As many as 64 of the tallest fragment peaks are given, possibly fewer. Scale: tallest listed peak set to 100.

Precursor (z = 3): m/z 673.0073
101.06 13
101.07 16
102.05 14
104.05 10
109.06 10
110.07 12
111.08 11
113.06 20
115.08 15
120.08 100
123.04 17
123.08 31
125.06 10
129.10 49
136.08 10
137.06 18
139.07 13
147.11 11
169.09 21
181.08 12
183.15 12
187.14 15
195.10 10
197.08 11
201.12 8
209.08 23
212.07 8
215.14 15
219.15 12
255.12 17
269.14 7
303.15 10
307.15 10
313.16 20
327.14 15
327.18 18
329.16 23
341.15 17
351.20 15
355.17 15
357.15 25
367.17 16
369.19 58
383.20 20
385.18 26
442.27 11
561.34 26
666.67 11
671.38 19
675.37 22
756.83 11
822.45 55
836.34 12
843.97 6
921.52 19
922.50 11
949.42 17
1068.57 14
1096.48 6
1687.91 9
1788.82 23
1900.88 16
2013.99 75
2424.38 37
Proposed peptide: DKETGMSSLFVFNPIFGK, high
Modified residues: none; Molecular formula: C93H141N21O27S; Calculated mass: 2016.0026 Da; Precursor error: -1.3 ppm; Matched intensity: 30%; Species: Mus musculus
Explained peaks: 120.08 F immonium, 822.45 y7, 129.10 y1-H2O, 561.34 y5, 675.37 y6, 921.52 y8, 949.42 b9, 351.20 y3, 1068.57 y9, 102.05 E immonium, 836.34 b8, 147.11 y1, 104.05 M immonium, 1096.48 b10

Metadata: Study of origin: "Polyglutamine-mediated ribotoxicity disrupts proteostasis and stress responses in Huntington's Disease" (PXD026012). The study covers Homo sapiens and Mus musculus. Experimental condition: method: HCD, Orbitrap MS/MS peak list (MaxQuant). Digest: trypsin. Multiply charged fragments may be listed at their singly charged m/z, since the data were charge-deconvoluted.